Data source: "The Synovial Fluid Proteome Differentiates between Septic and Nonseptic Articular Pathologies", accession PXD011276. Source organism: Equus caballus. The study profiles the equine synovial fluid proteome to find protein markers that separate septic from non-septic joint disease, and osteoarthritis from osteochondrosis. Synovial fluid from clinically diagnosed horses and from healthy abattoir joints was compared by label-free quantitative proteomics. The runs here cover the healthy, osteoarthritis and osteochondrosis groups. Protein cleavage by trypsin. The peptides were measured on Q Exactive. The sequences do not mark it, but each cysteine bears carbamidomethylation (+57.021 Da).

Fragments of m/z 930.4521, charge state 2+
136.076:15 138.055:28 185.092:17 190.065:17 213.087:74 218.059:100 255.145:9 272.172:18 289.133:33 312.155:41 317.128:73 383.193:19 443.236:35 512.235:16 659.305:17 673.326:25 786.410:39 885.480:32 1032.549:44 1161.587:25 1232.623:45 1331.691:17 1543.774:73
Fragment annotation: 218.06 (b2) | 213.09 (int PD) | 317.13 (b3) | 1543.77 (y14) | 1232.62 (y11) | 1032.55 (y9) | 312.16 (int VPD) | 786.41 (y7) | 443.24 (y4) | 289.13 (a3) | 885.48 (y8) | 1161.59 (y10) | 673.33 (y6) | 383.19 (int PDVA) | 272.17 (y2) | 659.31 (int PDVAEF) | 185.09 (int PD-CO) | 1331.69 (y12) | 190.07 (a2) | 512.24 (int PDVAE) | 255.15 (y2-NH3)
Ranked matches: {"CGVPDVAEFVLTEGNPR": "near certain"}
Modifications: only the fixed ones
Monoisotopic mass: 1858.8883 Da
Precursor mass error: +0.7 ppm
Backbone bonds with an ion: 11 of 16
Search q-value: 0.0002